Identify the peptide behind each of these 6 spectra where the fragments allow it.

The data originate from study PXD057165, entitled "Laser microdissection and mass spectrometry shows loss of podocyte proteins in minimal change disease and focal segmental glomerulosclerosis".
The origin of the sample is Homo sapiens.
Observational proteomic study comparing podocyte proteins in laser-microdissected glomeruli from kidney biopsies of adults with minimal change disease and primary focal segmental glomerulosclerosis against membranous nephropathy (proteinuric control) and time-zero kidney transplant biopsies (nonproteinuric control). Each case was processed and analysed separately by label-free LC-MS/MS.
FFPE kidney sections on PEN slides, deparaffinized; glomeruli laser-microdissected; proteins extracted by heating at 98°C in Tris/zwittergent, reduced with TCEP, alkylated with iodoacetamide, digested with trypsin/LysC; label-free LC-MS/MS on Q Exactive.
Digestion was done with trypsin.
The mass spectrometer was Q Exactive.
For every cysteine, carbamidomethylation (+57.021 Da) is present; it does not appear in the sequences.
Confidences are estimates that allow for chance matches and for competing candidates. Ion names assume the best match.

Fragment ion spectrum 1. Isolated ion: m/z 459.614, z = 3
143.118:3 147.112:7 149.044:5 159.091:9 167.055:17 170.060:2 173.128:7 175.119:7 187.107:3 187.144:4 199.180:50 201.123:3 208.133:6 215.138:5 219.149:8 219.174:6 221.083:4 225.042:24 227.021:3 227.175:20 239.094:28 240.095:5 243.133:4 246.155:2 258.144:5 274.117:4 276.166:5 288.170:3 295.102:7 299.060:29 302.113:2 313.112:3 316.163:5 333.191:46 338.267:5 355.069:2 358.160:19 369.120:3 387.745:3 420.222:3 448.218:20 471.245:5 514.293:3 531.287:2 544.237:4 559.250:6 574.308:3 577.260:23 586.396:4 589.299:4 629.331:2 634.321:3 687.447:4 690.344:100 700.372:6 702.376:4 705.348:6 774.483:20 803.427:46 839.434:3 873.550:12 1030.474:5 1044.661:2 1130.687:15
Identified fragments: 175.119 y1, 687.447 y6, 774.483 y7, 387.745 y7^2, 873.550 y8, 1130.687 y11, 316.163 b3-18, 219.149 a2
First choice: VFSGLVSTGLK[Methyl]VR
Conf.: 35%
Other contenders: none

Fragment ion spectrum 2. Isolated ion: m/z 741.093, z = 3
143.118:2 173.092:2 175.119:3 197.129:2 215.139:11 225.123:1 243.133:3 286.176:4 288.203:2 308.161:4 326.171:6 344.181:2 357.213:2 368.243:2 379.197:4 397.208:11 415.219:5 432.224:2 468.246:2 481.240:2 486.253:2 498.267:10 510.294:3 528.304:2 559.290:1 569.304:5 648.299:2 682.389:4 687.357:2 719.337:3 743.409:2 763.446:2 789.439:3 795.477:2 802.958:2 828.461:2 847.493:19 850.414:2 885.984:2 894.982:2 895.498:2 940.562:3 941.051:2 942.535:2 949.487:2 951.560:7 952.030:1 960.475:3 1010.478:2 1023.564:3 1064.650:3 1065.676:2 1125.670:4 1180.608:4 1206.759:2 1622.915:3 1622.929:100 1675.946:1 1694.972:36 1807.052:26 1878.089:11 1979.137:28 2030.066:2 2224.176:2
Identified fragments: 175.119 y1, 498.267 y4, 569.304 y5, 682.389 y6, 795.477 y7, 1206.759 y10, 763.446 y13^2, 1622.929 y14, 847.493 y15^2, 1807.052 y16, 1878.089 y17, 1979.137 y18, 243.133 b2, 344.181 b3, 415.219 b4, 528.304 b5, 481.240 y4-17, 802.958 y14-18^2, 1675.946 y15-18, 225.123 b2-18, 326.171 b3-18, 397.208 b4-18, 510.294 b5-18, 215.139 a2, 173.092 int. TA, 286.176 int. ITA, 357.213 int. TALA, 143.118 immonium K(ac)
First choice: EITALAPSTMK[Acetyl]IKIIAPPER
Conf.: 55%
Other contenders: EITALAPSTMKIK[Acetyl]IIAPPER, 30%

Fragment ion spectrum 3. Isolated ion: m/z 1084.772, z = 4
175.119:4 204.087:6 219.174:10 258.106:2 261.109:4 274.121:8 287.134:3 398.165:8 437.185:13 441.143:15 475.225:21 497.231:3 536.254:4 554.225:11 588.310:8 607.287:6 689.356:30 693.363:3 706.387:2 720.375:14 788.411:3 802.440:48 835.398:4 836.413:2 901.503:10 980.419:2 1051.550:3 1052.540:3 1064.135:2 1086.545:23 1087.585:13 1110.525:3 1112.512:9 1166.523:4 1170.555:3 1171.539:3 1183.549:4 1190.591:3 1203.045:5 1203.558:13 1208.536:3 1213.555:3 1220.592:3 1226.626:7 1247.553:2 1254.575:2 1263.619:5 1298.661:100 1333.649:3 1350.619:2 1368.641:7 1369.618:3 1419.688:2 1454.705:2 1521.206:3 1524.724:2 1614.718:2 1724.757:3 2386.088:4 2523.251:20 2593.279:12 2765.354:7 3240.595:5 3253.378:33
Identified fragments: nothing assigned
First choice: not identified

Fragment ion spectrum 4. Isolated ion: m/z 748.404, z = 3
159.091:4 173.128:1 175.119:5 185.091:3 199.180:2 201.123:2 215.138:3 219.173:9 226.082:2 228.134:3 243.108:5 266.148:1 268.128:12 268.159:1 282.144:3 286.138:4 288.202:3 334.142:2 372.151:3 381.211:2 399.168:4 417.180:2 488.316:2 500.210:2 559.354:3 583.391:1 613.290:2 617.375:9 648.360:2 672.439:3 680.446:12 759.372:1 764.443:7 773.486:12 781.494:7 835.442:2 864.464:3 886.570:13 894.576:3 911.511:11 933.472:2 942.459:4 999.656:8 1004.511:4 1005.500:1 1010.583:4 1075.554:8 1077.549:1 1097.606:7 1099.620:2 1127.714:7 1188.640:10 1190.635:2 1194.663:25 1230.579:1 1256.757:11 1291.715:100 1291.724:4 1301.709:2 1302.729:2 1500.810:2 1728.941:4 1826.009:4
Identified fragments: 933.472 y7, 1004.511 y8, 1075.554 y9, 1188.640 y10, 1301.709 y11, 1500.810 y13, 864.464 y16^2, 286.138 b2, 417.180 b3, 942.459 b9, 268.128 b2-18, 399.168 b3-18
First choice: EK[Formyl]MVGGIAQIIAAQEEMLRK
Conf.: 35%
Other contenders: none

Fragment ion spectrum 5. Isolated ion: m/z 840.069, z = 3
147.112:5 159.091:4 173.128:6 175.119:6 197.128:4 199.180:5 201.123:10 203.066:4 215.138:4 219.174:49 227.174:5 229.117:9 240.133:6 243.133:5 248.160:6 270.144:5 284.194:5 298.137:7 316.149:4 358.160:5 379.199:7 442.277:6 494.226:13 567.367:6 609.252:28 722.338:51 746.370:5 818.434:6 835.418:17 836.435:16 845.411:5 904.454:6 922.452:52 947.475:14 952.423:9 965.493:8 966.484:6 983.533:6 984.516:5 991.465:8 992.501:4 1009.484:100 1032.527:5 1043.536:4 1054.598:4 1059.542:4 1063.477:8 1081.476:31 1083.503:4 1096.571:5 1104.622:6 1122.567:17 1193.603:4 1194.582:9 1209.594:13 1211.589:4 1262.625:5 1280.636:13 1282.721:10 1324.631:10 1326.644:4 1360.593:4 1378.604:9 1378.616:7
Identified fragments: 147.112 y1, 248.160 y2, 379.199 y3, 494.226 y4, 609.252 y5, 722.338 y6, 835.418 y7, 922.452 y8, 1009.484 y9, 1122.567 y10, 1209.594 y11, 1324.631 y12, 952.423 b8, 1081.476 b9, 904.454 y8-18, 991.465 y9-18, 240.133 b2-18, 1063.477 b9-18, 1096.571 b10-98, 1378.616 b12-18, 173.128 int. SI-28, 199.180 int. LL-28, 201.123 int. SI, 203.066 int. DS, 215.138 int. LE-28, 227.174 int. LL, 229.117 int. ID, 243.133 int. LE, 298.137 int. SID-18, 316.149 int. SID, 358.160 int. DLE
First choice: EKVS[Phospho]SIDLEIDSLSSLLDDMTK
Conf.: 45%
Other contenders: EKVSS[Phospho]IDLEIDSLSSLLDDMTK, 40%

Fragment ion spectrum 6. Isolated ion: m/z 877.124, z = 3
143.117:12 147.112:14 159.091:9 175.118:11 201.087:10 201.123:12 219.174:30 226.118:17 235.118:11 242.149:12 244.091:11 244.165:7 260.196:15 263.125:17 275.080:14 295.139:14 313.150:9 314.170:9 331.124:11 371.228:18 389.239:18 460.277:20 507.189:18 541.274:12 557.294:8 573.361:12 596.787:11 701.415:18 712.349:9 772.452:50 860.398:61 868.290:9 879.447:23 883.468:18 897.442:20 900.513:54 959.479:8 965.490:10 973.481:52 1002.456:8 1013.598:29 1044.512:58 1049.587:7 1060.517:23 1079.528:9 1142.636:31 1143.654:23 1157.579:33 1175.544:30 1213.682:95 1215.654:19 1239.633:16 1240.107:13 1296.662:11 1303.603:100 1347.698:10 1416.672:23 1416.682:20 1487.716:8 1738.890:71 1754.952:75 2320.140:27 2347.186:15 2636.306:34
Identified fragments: nothing assigned
First choice: not identified